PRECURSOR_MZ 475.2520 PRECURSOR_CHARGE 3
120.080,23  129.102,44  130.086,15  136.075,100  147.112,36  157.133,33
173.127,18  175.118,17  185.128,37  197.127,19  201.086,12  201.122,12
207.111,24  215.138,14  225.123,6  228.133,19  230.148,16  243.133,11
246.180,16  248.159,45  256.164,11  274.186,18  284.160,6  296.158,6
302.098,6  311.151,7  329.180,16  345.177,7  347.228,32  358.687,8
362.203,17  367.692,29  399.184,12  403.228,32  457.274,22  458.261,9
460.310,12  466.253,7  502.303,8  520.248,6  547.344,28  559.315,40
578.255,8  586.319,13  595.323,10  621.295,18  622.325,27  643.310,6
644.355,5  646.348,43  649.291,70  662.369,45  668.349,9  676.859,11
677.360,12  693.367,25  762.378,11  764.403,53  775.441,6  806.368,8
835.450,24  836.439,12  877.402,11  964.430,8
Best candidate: AYREELDSITVK, probability 0.99
Mass error: -0.9 ppm
Matched intensity: 42%
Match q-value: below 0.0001
Protein match: RNA helicase (ddx-46, Q965K2)
Protein positions: 284-295
Taxon: Caenorhabditis elegans
Fragment ions:
mz,ion
147.112,y1
246.180,y2
347.228,y3
460.310,y4
547.344,y5
662.369,y6
595.323,y10++
676.859,y11++
520.248,b4
649.291,b5
762.378,b6
877.402,b7
964.430,b8
129.102,y1-H2O
130.086,y1-NH3
644.355,y6-H2O
586.319,y10-H2O++
207.111,a2
621.295,a5
578.255,internal-YREE
136.075,imm Y
677.360,y11++ isotope

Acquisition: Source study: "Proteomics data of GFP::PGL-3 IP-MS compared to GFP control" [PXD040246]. The material is from Caenorhabditis elegans. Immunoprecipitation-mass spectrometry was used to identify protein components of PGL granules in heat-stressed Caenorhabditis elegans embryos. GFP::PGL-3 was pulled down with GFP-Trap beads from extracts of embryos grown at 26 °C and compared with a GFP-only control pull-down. The sample: material: embryos; treatment: heat stress (26 °C); extract: GFP-Trap immunoprecipitation. Digested with trypsin. Acquired on Orbitrap Exploris 480 with HCD.